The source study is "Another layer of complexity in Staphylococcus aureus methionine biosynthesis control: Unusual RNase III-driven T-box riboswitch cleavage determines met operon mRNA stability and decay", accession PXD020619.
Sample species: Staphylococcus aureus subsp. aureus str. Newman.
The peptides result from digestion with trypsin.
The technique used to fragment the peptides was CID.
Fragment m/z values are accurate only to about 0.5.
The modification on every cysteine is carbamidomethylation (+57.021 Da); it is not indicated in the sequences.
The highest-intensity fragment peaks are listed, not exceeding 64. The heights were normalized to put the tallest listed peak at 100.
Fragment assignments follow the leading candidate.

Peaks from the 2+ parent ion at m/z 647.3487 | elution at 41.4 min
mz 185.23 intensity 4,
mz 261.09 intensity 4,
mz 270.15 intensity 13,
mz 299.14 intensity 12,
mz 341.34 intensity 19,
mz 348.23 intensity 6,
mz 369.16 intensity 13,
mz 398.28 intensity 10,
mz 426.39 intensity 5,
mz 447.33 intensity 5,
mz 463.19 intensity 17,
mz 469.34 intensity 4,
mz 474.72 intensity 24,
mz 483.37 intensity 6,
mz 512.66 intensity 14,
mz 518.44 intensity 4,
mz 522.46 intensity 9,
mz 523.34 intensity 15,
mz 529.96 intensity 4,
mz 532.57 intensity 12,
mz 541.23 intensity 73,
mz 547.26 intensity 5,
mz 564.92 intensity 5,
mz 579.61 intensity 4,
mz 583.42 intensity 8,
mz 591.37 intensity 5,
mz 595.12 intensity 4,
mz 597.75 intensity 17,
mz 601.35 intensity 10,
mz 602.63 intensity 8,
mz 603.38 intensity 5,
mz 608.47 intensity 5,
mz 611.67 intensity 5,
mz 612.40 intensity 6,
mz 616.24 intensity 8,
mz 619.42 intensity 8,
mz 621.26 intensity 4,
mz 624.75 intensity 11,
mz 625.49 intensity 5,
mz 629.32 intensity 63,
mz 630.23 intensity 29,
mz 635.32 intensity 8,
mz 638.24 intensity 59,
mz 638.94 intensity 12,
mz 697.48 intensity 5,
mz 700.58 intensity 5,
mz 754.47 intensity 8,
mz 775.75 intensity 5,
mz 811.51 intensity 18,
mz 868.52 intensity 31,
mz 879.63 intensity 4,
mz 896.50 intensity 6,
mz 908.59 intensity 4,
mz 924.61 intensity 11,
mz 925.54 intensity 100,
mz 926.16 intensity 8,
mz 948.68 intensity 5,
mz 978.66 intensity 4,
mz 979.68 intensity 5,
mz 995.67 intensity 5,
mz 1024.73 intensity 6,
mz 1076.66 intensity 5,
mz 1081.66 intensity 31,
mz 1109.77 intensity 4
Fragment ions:
mz,ion
299.14,y2
398.28,y3
469.34,y4
583.42,y5
697.48,y6
754.47,y7
811.51,y8
868.52,y9
925.54,y10
463.19,y10^2
1024.73,y11
1081.66,y12
541.23,y12^2
597.75,y13^2
270.15,b3
426.39,b5
483.37,b6
896.50,b11
995.67,b12
1109.77,b13
908.59,y10-NH3
522.46,b7-H2O
978.66,b12-NH3
341.34,a4
638.24,parent-H2O^2
What it could be:
  VIGVGGGGNNAVNR(+10) [99%]
PTMs: a heavy SILAC label on R14
Formula: C46[13C]6H90N16[15N]4O18
Precursor error: +0.3 ppm
Share of listed intensity explained: 57%
Bonds covered: 13 of 13
Order not fixed by the main ion series: none